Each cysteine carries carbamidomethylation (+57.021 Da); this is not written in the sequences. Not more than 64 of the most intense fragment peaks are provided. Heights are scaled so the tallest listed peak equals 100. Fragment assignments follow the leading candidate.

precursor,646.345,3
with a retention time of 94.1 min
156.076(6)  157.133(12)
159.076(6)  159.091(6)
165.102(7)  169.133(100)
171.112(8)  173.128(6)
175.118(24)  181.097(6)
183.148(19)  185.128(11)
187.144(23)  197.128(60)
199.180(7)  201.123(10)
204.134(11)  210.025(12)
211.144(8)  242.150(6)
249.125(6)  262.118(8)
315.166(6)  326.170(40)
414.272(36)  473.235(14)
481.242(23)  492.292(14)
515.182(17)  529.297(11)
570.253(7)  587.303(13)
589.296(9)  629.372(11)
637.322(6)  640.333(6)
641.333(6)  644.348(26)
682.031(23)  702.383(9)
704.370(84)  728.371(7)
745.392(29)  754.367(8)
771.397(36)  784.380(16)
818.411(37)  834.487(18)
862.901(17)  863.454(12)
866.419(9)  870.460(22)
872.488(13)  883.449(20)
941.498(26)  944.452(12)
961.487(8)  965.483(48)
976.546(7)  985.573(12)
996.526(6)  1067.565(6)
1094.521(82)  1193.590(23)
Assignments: 204.134 y2, 414.272 y4, 529.297 y5, 771.397 y7, 870.460 y8, 941.498 y9, 185.128 b2, 784.380 b7, 883.449 b8, 996.526 b9, 1067.565 b10, 640.333 y6-NH3, 754.367 y7-NH3, 866.419 b8-NH3, 157.133 a2
Top candidate: ALLQNEDVIAVNQDPLGK
Confidence: 0.99
Alternatives: none found
PTMs: none
Theoretical neutral mass: 1936.0266 Da
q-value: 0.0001
Order not fixed by the main ion series: A1-L2, L3-D7, N12-Q13, P15-L16, G17-K18

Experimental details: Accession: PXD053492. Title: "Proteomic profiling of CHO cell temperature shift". The origin of the sample is Cricetulus griseus. Experimental condition: strain: CHO-K1 (monoclonal antibody producing); material: cells; medium: SFM-II; treatment: temperature shift to 31 °C. The digestion used trypsin. Note that the data were acquired on Orbitrap Eclipse with HCD fragmentation.